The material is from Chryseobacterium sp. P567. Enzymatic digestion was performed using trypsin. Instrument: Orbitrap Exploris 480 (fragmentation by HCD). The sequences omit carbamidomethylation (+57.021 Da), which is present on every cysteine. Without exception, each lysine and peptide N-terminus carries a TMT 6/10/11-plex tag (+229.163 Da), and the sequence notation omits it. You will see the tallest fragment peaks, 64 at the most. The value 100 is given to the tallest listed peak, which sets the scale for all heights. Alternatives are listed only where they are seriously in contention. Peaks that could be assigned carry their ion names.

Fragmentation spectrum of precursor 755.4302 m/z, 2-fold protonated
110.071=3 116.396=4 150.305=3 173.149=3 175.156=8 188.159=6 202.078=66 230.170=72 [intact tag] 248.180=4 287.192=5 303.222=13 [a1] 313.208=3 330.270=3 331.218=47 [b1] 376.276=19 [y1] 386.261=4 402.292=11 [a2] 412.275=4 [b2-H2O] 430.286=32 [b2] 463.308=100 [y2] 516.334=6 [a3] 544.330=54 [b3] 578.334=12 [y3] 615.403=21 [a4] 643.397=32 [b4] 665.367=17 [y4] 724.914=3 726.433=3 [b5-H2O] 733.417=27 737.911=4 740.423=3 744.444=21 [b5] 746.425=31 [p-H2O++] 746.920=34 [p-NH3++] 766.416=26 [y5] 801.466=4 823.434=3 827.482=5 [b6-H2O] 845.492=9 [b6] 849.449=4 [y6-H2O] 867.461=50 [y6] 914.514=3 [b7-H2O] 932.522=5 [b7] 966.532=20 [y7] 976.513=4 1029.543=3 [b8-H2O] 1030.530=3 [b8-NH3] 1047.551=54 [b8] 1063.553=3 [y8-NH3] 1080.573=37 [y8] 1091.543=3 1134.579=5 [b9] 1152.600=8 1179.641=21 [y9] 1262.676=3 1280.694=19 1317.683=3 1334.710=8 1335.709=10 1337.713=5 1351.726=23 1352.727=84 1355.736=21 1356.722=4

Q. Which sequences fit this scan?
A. {"TVNVTTSDSK": "high, 99%"}

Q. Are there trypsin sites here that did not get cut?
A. Missed sites: 0.